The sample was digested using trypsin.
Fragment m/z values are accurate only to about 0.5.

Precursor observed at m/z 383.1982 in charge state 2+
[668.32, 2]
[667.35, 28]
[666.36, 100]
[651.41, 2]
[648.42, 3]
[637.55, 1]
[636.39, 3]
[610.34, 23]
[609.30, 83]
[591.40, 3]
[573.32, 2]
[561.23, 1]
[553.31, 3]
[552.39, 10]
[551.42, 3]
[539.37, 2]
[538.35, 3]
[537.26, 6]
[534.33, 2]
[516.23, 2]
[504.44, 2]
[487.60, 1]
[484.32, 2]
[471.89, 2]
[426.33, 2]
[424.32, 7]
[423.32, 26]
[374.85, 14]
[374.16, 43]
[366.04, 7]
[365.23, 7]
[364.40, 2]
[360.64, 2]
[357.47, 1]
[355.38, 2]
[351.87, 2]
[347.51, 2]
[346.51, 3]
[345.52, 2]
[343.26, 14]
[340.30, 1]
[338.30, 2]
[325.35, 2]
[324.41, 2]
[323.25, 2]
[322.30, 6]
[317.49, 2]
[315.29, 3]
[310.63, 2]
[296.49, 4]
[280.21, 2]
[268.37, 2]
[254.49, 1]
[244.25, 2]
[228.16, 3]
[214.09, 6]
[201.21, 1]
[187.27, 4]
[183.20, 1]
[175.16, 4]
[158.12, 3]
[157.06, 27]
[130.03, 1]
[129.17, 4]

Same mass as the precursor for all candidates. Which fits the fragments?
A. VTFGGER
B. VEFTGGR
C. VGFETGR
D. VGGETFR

Option D. Matched b and y fragment ions: 4 for A, 5 for B, 6 for C and 10 for D.

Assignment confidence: 99%
Annotation:
- y(1), 175.16
- y(2), 322.30
- y(3), 423.32
- y(4), 552.39
- y(5), 609.30
- y(6), 666.36
- b(2), 157.06
- b(3), 214.09
- b(4), 343.26
- y(6)-H2O, 648.42
- b(5)-H2O, 426.33
- a(2), 129.17
- p-H2O²⁺, 374.16
- y(3) iso1, 424.32
- y(4) iso1, 553.31
- y(5) iso1, 610.34
- y(6) iso1, 667.35